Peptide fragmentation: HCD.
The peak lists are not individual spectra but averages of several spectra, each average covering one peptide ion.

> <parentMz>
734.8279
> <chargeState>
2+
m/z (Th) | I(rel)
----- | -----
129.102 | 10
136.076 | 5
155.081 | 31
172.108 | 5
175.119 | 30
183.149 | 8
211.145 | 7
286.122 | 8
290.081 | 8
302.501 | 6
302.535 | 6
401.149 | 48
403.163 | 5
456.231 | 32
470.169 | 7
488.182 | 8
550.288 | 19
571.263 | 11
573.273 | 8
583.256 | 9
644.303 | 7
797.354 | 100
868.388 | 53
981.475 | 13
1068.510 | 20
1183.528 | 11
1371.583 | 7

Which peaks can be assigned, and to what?
155.081 is b2, 175.119 is y1, 286.122 is b3, 401.149 is b4, 456.231 is y4, 470.169 is b5-H2O, 488.182 is b5, 571.263 is y5, 583.256 is b6-H2O, 797.354 is y7, 868.388 is y8, 981.475 is y9, 1068.510 is y10, 1183.528 is y11

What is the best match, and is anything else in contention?
PGMDSLAPEDGSHR, secure, 99%